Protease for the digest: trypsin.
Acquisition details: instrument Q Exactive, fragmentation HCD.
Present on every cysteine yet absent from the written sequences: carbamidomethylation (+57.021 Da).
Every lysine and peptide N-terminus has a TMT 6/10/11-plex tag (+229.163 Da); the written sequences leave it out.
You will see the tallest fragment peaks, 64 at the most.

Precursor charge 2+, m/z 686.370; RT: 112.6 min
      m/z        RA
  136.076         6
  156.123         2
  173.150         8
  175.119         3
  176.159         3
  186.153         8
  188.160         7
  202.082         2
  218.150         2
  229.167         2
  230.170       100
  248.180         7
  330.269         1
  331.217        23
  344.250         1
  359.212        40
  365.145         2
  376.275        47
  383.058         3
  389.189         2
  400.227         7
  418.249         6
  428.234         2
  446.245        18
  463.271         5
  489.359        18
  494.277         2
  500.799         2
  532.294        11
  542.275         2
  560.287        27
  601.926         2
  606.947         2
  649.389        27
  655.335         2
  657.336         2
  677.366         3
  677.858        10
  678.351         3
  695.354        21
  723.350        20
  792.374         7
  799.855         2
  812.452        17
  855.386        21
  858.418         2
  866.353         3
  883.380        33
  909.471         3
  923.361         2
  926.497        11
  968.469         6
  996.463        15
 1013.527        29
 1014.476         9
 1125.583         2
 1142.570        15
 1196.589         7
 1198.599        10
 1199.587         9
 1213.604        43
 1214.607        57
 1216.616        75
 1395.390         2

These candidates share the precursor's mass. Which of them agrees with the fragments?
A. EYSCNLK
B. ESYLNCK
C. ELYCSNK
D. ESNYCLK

Candidate D: ESNYCLK.

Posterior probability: 0.99
Fragment ions:
376.275  y1
489.359  y2
649.389  y3
812.452  y4
926.497  y5
1013.527  y6
359.212  b1
446.245  b2
560.287  b3
723.350  b4
883.380  b5
996.463  b6
909.471  y5-17
428.234  b2-18
542.275  b3-18
866.353  b5-17
331.217  a1
418.249  a2
532.294  a3
695.354  a4
855.386  a5
968.469  a6
677.366  p-18(2+)
677.858  p-17(2+)
202.082  internal SN
365.145  internal SNY
136.076  immonium Y
230.170  tag ion